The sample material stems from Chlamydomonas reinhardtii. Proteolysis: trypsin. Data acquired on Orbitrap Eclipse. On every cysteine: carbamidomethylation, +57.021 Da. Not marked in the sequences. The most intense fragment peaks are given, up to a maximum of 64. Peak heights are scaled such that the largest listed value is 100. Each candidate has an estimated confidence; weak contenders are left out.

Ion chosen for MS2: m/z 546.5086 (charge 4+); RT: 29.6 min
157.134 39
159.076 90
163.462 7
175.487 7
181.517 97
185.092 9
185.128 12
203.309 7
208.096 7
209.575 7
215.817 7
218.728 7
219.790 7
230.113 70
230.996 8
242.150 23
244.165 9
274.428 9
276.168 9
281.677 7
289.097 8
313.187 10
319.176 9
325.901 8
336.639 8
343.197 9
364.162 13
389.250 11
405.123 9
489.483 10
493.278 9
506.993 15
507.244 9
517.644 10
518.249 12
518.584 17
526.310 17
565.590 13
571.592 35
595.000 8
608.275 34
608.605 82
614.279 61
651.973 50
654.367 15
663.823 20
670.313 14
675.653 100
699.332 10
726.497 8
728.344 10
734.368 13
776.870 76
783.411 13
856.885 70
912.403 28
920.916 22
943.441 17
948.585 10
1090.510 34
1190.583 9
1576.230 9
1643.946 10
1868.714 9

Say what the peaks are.
y2+ +TR (276.168), y3+ +I (389.250), y4+ +H (526.310), y5+ +Q (654.367), y6+ +E (783.411), y7+ +C (943.441), y8+ +F (1090.510), y10++ +HV (663.823), y12++ +PE (776.870), y12+++ (518.249), y13++ +C (856.885), y13+++ (571.592), y14++ +Q (920.916), y14+++ (614.279), y15+++ +L (651.973), y16+++ +A (675.653), y16++++ (506.993), y17+++ +A (699.332), b2+ +SA (159.076), b3+ +A (230.113), b4+ +L (343.197), b7+ +QCP (728.344), y5-NH3++ (319.176), y14-NH3++ (912.403), int. AL-CO (157.134), int. AL (185.128), int. LQ (242.150), int. QC (289.097), int. ALQ (313.187), int. PEH (364.162), y16++++ iso1 (507.244), y12+++ iso1 (518.584)

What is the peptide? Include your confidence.
* SAALQCPEHVFCEQHITR	99%